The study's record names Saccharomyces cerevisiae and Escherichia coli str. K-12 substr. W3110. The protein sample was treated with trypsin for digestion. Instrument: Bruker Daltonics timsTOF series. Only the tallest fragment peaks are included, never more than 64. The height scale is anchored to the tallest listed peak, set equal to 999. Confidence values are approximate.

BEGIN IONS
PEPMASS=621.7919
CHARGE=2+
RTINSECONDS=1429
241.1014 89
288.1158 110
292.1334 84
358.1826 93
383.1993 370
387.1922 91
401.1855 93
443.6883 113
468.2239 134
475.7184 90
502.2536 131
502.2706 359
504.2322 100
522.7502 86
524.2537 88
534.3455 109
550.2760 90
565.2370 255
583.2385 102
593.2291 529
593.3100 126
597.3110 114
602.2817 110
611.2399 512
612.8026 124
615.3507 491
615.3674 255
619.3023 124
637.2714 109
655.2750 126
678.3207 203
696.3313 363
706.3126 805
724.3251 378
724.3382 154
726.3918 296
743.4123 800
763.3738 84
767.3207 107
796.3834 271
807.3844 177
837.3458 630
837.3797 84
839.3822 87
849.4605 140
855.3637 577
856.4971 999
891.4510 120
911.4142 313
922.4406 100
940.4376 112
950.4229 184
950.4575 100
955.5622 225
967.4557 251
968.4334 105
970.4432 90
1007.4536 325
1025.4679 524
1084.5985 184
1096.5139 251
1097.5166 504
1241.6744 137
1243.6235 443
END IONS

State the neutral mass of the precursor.
1241.569 Da, obtained as 2 × (m/z − 1.00728).

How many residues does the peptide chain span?
Its length is 12 residues.

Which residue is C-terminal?
Glutamine [Q].

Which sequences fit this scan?
EAEGSHIMLGAQ, probability 99%

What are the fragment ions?
b7-18 706.3126, b8-18 837.3458, b8 855.3637, b6-18 593.2291, b10 1025.4679, b6 611.2399, b7 724.3251, a7 696.3313, b10-18 1007.4536, b11 1096.5139, b10-18^2+ 504.2322, b9-18^2+ 475.7184